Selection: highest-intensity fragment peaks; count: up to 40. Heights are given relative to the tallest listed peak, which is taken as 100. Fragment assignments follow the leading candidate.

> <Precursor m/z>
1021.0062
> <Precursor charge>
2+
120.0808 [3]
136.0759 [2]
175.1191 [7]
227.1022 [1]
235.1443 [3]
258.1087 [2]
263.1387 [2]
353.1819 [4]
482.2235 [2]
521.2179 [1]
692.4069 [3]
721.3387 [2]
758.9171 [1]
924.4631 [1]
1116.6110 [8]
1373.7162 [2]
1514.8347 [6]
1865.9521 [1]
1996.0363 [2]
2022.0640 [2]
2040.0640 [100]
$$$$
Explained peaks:
ion	m/z
y5	521.2179
y7	721.3387
y13	1373.7162
b3	353.1819
b4	482.2235
Match: (-17.03)-QLQEADPELTVLTVDGDSK [fairly high]
Error: +3.9 ppm
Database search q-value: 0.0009
Source protein: Deoxyguanosine kinase (dgk, P37530)
Residues: 168-186

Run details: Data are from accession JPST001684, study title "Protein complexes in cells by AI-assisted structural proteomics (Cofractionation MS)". The sample was taken from Bacillus subtilis subsp. subtilis str. 168. The sample: strain: 168. Peptides were generated by digestion with trypsin. Instrument for these spectra: Q Exactive.